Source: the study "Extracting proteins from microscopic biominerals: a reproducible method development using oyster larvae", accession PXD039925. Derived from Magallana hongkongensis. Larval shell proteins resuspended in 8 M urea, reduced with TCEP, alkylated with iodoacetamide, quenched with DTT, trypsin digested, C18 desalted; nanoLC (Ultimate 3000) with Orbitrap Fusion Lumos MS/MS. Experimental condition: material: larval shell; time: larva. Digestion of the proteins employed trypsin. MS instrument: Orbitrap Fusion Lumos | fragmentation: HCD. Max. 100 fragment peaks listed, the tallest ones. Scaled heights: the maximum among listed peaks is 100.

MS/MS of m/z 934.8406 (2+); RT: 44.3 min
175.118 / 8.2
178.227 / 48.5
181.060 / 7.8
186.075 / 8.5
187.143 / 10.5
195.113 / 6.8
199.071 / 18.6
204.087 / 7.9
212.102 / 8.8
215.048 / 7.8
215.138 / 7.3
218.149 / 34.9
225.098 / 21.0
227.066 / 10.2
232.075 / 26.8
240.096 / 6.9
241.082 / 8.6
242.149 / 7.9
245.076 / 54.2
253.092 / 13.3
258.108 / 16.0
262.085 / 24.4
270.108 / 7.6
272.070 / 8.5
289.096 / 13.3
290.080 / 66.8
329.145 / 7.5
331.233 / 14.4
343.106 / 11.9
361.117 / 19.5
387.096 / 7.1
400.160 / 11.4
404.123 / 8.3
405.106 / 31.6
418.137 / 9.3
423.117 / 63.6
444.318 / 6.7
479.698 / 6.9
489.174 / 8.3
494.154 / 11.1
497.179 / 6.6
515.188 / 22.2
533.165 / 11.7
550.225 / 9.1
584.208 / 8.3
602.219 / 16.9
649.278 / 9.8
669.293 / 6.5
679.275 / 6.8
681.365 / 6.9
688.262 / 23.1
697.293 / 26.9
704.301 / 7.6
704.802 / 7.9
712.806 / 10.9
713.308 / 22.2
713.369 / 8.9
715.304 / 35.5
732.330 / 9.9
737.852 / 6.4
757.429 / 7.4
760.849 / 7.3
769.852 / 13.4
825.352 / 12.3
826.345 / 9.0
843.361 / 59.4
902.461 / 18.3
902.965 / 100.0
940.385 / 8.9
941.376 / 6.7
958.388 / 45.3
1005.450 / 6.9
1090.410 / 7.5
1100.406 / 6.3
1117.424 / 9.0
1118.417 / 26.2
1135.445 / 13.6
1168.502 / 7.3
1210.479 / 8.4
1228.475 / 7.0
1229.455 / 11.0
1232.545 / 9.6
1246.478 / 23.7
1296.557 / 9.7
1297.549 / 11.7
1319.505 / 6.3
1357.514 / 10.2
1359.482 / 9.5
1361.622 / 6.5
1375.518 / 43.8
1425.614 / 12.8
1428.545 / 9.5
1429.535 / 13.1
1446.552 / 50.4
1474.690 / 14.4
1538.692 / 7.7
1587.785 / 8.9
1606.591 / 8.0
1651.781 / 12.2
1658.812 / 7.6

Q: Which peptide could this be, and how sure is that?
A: N[Deamidated]HFDSLQDC[Carbamidomethyl]QEAC[Carbamidomethyl]ED
Confidence: firm
Other candidates: nothing close

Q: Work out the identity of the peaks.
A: 225.098: a2+; 232.075: internal-AC[Carbamidomethyl]; 240.096: internal-QE-H2O; 242.149: internal-LQ; 245.076: y2-H2O+; 253.092: b2+; 258.108: internal-QE; 262.085: internal-C[Carbamidomethyl]E-CO; 272.070: internal-C[Carbamidomethyl]E-H2O; 289.096: internal-C[Carbamidomethyl]Q; 290.080: internal-C[Carbamidomethyl]E; 329.145: internal-QEA; 343.106: internal-EAC[Carbamidomethyl]-H2O; 361.117: internal-EAC[Carbamidomethyl]; 400.160: b3+; 404.123: internal-QDC[Carbamidomethyl]; 405.106: y3-H2O+; 418.137: internal-C[Carbamidomethyl]QE; 423.117: y3+; 479.698: b8++; 489.174: internal-C[Carbamidomethyl]QEA; 494.154: y4+; 497.179: b4-H2O+; 515.188: b4+; 533.165: internal-DC[Carbamidomethyl]QE; 584.208: b5-H2O+; 602.219: b5+; 688.262: b11++; 697.293: b6-H2O+; 715.304: b6+; 825.352: b7-H2O+; 843.361: b7+; 940.385: b8-H2O+; 958.388: b8+; 1100.406: b9-H2O+; 1118.417: b9+; 1228.475: b10-H2O+; 1229.455: b10-NH3+; 1246.478: b10+; 1357.514: b11-H2O+; 1375.518: b11+; 1428.545: b12-H2O+; 1429.535: b12-NH3+; 1446.552: b12+; 1606.591: b13+

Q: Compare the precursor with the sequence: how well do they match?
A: By calculation the m/z is 934.8385, which means an error of +2.2 ppm.

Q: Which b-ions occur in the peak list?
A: b2, b3, b4, b5, b6, b7, b8, b9, b10, b11, b12 and b13.

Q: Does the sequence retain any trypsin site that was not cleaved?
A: Missed cleavages: none.

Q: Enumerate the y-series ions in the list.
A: y3 and y4.